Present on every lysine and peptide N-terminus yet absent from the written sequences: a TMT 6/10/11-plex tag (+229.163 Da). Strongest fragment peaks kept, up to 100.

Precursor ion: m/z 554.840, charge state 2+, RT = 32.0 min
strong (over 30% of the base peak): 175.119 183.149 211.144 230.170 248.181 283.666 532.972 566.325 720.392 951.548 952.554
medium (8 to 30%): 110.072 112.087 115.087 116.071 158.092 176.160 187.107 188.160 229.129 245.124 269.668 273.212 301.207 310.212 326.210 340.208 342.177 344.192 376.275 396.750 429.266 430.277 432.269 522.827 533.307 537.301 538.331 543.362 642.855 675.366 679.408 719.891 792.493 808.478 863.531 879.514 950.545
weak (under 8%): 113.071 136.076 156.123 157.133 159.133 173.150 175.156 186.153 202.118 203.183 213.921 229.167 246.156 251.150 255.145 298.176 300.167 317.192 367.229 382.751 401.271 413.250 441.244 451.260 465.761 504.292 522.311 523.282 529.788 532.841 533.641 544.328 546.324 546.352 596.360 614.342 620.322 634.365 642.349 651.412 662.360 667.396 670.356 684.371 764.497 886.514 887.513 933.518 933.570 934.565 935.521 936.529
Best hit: AQHLLAAR
Confidence: very high
Modified residues: only the fixed ones
Chemical formula: C46[13C]4H86N15[15N]O12
Monoisotopic mass: 1107.6716 Da
Share of listed intensity explained: 37%
Bond coverage: 7 of 7
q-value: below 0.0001
Taxon: Equus caballus
Order taken from the database: none
Fragment ions:
- 175.119: y1
- 246.156: y2
- 317.192: y3
- 430.277: y4
- 543.362: y5
- 808.478: y7
- 301.207: b1
- 429.266: b2
- 566.325: b3
- 679.408: b4
- 340.208: b4^2
- 792.493: b5
- 396.750: b5^2
- 863.531: b6
- 432.269: b6^2
- 934.565: b7
- 158.092: y1-NH3
- 229.129: y2-NH3
- 300.167: y3-NH3
- 413.250: y4-NH3
- 273.212: a1
- 401.271: a2
- 538.331: a3
- 651.412: a4
- 764.497: a5
- 546.324: precursor-NH3^2
- 110.072: imm. H
- 112.087: imm. R-NH3
- 230.170: cleaved tag

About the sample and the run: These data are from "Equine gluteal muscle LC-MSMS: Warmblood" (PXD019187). Organism: Equus caballus. The protease used was trypsin. The data come from Q Exactive HF.